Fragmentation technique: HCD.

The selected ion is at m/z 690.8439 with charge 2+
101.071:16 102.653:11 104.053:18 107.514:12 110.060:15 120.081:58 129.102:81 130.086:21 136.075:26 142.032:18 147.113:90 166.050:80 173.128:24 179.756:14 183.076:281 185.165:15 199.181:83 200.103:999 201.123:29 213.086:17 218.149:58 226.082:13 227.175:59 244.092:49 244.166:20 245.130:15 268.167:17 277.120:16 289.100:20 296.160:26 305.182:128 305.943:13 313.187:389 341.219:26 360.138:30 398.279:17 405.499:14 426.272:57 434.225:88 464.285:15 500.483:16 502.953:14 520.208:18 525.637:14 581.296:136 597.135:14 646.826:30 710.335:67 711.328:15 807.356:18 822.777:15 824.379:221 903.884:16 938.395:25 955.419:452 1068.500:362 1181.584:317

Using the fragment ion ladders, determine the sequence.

The precursor ion at m/z 690.8439 carries charge 2+, so its neutral mass is 1379.673 Da.

y ladder as read from the C-terminus, with water plus a proton (19.018) as the base:
y1 147.113: +128.095 = K
y2 218.149: +71.036 = A
y3 305.182: +87.033 = S
y4 434.225: +129.043 = E
y5 581.296: +147.071 = F
y6 710.335: +129.039 = E
y7 824.379: +114.044 = N
y8 955.419: +131.040 = M
y9 1068.500: +113.081 = L/I
y10 1181.584: +113.084 = L/I
Subtract the last y ion from the whole peptide (MH+): 199.10 = a gap that could be A + Q

Reading the b ions from the N-terminus, with a proton (1.007) as the start:
b2 200.103: +199.096 = a gap that could be A + Q
b3 313.187: +113.084 = L/I
b4 426.272: +113.085 = L/I

Partial sequence: [199.096 Da]LLMNEFESAK. Leu and Ile weigh the same, so both are written L.

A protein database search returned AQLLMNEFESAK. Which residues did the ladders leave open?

AQ accounts for the 199.096 gap (calc. 199.096).
The whole peptide comes to 1379.676 Da, against 1379.673 measured.

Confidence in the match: secure, 99%
Peak annotations: immonium Q at 101.071; immonium M at 104.053; immonium F at 120.081; y1-H2O at 129.102; y1-NH3 at 130.086; y1 at 147.113; b2-NH3 at 183.076; internal-LL-CO at 199.181; b2 at 200.103; y2-NH3 at 201.123; y2 at 218.149; internal-NE-H2O at 226.082; internal-LL at 227.175; internal-NE at 244.092; internal-LM at 245.130; internal-EF at 277.120; b3-NH3 at 296.160; y3 at 305.182; b3 at 313.187; a4 at 398.279; b4 at 426.272; y4 at 434.225; internal-NEFE at 520.208; y5 at 581.296; y6 at 710.335; y7-NH3 at 807.356; y7 at 824.379; y8-NH3 at 938.395; y8 at 955.419; y9 at 1068.500; y10 at 1181.584